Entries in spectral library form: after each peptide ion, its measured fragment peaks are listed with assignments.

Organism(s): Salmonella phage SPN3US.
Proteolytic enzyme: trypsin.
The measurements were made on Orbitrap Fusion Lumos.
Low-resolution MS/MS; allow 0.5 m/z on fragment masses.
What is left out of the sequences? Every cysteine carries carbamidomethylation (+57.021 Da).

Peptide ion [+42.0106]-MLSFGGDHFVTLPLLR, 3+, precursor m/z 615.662
110.1 : 231 Imm-H, 120.2 : 195 Imm-F, 136.2 : 149, 159.2 : 53, 173.2 : 54, 174.2 : 79 b1+, 175.2 : 150 y1+, 183.3 : 59, 187.2 : 68, 195.2 : 265,
201.2 : 58 y3++, 207.2 : 53, 223.2 : 56, 249.5 : 58, 259.2 : 506 a2+, 260.3 : 99, 287.2 : 146 b2+, 288.2 : 59, 310.3 : 82, 346.3 : 63 a3+,
356.2 : 57 b3-H2O+, 374.2 : 131 b3+, 375.3 : 54, 398.4 : 102, 412.3 : 266, 430.5 : 84, 444.4 : 212 b8++, 481.3 : 77 y4-NH3+, 485.6 : 87, 486.3 : 117,
498.4 : 364 y4+, 499.4 : 127 y4+ iso1, 502.3 : 61, 503.5 : 101, 514.3 : 101, 517.5 : 68, 535.5 : 59, 548.6 : 182 y9++, 573.4 : 73, 588.5 : 116,
594.7 : 248, 598.3 : 71, 599.4 : 85, 601.3 : 89, 606.7 : 57, 611.4 : 137 y5+, 612.5 : 53 y5+ iso1, 634.5 : 52 y11++, 662.8 : 117 y12++, 663.4 : 132,
686.4 : 70, 712.5 : 387 y6+, 713.5 : 187 y6+ iso1, 736.8 : 285 y13++, 748.4 : 61, 749.4 : 71, 750.3 : 64, 771.4 : 92, 780.3 : 999 y14++, 811.6 : 381 y7+,
812.5 : 215 y7+ iso1, 836.7 : 88 y15++, 958.6 : 198 y8+, 959.6 : 145 y8+ iso1
Conf.: 85%